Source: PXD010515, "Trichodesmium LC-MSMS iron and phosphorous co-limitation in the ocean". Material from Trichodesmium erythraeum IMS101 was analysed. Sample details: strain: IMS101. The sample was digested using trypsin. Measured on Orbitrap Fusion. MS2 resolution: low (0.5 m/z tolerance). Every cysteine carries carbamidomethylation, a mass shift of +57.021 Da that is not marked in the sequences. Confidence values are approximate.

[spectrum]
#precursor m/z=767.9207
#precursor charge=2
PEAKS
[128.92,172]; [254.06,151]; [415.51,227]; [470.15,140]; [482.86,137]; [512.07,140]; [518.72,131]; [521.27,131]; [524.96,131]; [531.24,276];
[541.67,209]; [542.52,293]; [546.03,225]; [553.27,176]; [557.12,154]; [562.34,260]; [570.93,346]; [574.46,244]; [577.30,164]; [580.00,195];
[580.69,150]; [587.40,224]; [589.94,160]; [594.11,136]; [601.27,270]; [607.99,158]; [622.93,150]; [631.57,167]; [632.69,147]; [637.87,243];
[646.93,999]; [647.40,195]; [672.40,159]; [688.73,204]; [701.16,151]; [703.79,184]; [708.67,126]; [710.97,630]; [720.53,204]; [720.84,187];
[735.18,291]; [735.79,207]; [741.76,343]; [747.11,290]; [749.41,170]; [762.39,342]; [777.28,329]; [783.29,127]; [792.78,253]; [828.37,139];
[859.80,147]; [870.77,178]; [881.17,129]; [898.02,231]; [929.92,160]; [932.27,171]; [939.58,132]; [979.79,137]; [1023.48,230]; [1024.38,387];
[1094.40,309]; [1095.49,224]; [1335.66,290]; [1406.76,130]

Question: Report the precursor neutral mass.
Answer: 1533.827 Da, the result of (m/z minus 1.00728) times 2.

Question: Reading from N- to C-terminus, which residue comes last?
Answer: Arginine, R.

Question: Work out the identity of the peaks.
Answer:
* 562.34 = y5
* 777.28 = y7
* 1023.48 = y9
* 1094.40 = y10
* 1335.66 = y13
* 1406.76 = y14
* 703.79 = y14++
* 254.06 = b3-NH3
* 512.07 = b6 or y9++
* 1095.49 = y10 13C

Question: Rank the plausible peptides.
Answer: KAAAVAFVTNTASQR (99%)

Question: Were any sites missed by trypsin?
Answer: 1, located after K1.

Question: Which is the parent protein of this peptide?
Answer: Phycobilisome protein (Tery_0984, Q117G0), residues 135 to 149.

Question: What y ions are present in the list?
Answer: y5, y7, y9, y10, y13 and y14.

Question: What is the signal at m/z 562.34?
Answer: Ion y5 is the peak at m/z 562.34: the last 5 residues (TASQR), charge 1+.